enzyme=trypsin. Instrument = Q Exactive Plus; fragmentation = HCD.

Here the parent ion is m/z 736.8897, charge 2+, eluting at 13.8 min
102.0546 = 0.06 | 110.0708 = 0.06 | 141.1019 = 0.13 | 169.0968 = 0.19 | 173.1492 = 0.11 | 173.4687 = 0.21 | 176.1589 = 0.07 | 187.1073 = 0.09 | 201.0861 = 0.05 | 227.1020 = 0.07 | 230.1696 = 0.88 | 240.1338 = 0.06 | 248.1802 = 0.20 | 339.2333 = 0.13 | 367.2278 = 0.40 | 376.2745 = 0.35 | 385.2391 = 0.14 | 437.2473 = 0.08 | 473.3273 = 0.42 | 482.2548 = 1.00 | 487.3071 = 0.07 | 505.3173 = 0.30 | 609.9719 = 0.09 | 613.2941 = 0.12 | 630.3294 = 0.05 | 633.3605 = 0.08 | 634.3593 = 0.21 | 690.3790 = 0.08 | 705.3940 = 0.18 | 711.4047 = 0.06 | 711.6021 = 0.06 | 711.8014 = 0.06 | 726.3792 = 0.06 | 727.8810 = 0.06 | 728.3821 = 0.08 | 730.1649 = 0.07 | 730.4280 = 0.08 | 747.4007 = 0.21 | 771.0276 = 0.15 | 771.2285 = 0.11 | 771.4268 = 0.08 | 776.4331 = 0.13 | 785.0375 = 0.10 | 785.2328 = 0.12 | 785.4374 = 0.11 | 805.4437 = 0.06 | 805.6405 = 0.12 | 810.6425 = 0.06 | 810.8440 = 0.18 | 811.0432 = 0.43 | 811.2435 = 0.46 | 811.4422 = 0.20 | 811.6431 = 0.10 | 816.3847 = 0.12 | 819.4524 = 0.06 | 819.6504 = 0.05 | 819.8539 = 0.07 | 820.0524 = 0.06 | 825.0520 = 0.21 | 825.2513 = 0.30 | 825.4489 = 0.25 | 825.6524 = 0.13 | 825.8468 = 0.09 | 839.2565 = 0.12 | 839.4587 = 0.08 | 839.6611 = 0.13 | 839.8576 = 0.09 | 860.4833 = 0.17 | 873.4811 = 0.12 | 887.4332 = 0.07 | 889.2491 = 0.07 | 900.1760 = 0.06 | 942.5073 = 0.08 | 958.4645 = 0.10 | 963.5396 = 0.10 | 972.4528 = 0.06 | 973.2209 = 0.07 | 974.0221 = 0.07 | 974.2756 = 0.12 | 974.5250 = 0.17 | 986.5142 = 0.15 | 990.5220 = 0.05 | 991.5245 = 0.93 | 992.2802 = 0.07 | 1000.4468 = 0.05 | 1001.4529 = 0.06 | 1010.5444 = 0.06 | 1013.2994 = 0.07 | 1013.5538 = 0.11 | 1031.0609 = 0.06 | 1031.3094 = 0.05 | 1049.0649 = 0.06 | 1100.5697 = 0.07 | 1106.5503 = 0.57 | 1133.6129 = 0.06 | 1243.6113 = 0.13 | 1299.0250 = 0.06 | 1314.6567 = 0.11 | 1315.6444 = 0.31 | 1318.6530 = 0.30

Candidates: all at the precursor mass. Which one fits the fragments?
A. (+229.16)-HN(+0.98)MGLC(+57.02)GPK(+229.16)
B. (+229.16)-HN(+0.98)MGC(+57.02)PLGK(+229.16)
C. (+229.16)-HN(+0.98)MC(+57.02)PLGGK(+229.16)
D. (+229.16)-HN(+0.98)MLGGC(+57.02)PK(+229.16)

Choice D ((+229.16)-HN(+0.98)MLGGC(+57.02)PK(+229.16)). Match counts for b and y ions: 10 for A, 7 for B, 7 for C and 13 for D.

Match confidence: 99%
Fragment assignments: 110.07 = imm(H) | 230.17 = whole tag | 339.23 = a1 | 367.23 = b1 | 376.27 = y1 | 473.33 = y2 | 482.25 = b2 | 613.29 = b3 | 633.36 = y3 | 690.38 = y4 | 726.38 = b4 | 727.88 = parent-H2O^2 | 728.38 = parent-NH3^2 | 747.40 = y5 | 860.48 = y6 | 972.45 = a7 | 991.52 = y7 | 1000.45 = b7 | 1001.45 = b7 M+1 | 1106.55 = y8